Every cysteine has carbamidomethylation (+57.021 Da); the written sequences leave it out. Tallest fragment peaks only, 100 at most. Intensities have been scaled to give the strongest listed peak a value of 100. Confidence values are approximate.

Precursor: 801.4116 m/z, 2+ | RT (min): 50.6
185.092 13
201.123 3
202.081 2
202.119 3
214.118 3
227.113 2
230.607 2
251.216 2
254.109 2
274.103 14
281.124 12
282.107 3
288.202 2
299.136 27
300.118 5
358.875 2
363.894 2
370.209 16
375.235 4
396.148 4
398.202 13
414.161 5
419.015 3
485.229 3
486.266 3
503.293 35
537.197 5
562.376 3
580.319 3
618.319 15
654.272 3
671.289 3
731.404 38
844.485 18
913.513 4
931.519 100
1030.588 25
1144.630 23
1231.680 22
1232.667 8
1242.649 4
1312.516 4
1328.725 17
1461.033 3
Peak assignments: internal-PS = 185.092, internal-SI = 201.123, internal-SN = 202.081, internal-NV = 214.118, b3 = 274.103, internal-PSN-H2O = 281.124, internal-DPS-H2O = 282.107, y2 = 288.202, internal-PSN = 299.136, internal-DPS = 300.118, y3 = 375.235, internal-PSNV = 398.202, internal-DPSN = 414.161, y4-NH3 = 486.266, y4 = 503.293, y5 = 618.319, b7-NH3 = 654.272, y6 = 731.404, y7 = 844.485, y8-H2O = 913.513, y8 = 931.519, y9 = 1030.588, y10 = 1144.630, y12 = 1328.725
Peptide call: SADPSNVSILDQSLR, firm, 99%
Elemental formula: C66H112N20O26 | Precursor error: +1.9 ppm | Source protein: Flagellar attachment zone protein 1 conserved domain-containing protein (LMXM_26_1960, E9AYH6) | Order not shown by the fragments: S1-D3, P4-S5, L14-R15

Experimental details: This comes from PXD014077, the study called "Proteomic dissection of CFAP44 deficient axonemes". The sample was sourced from Leishmania mexicana MHOM/GT/2001/U1103. Sample conditions: strain: MHOM/GT/2001/U1103 Cas9 T7; material: flagellar skeletons (axonemes) of promastigotes; genotype: parental (Cas9 T7); extract: detergent- and salt-insoluble flagellar skeleton fraction. The protease here was trypsin. Acquisition: HCD on Q Exactive.